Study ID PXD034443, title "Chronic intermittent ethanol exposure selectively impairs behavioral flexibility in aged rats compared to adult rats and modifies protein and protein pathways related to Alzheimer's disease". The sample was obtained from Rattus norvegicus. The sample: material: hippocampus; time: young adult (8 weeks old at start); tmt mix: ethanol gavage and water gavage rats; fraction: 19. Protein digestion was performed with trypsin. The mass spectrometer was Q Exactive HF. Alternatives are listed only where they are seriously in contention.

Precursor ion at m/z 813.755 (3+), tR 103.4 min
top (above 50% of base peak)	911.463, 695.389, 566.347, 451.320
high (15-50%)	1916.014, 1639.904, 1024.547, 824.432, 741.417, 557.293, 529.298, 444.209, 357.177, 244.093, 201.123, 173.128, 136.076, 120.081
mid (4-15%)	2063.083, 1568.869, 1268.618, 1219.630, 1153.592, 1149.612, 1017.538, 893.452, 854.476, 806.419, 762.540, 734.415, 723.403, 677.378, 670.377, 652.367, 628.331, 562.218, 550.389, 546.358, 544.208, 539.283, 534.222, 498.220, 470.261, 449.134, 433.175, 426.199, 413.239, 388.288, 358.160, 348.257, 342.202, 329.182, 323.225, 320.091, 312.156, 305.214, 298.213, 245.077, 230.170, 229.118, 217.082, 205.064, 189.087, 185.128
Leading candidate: SLQDIIAILGM[+15.9949]DELSEEDK[+304.2071]
Estimated probability: 0.99
Alternatives: nothing close
Cleavages seen: 14 of 18 | Order not fixed by the main ion series: S1-L2, I8-M11
Annotation: 173.128 (a2); 185.128 (internal IA); 189.087 (internal SE-CO); 201.123 (b2); 205.064 (internal GM[+15.9949]); 217.082 (internal SE); 229.118 (internal DI); 244.093 (internal QD); 245.077 (internal DE); 298.213 (internal IIA); 305.214 (intact tag); 312.156 (b3-NH3); 320.091 (internal GM[+15.9949]D); 329.182 (b3); 342.202 (internal DII); 357.177 (internal LQD); 358.160 (internal DEL); 413.239 (internal DIIA); 426.199 (b4-H2O); 433.175 (internal LGM[+15.9949]D); 444.209 (b4); 449.134 (internal GM[+15.9949]DE); 451.320 (y1); 470.261 (internal LQDI); 529.298 (a5); 539.283 (b5-H2O); 557.293 (b5); 566.347 (y2); 652.367 (b6-H2O); 670.377 (b6); 677.378 (y3-H2O); 695.389 (y3); 723.403 (b7-H2O); 741.417 (b7); 806.419 (y4-H2O); 824.432 (y4); 893.452 (y5-H2O); 911.463 (y5); 1024.547 (y6); 1153.592 (y7); 1268.618 (y8)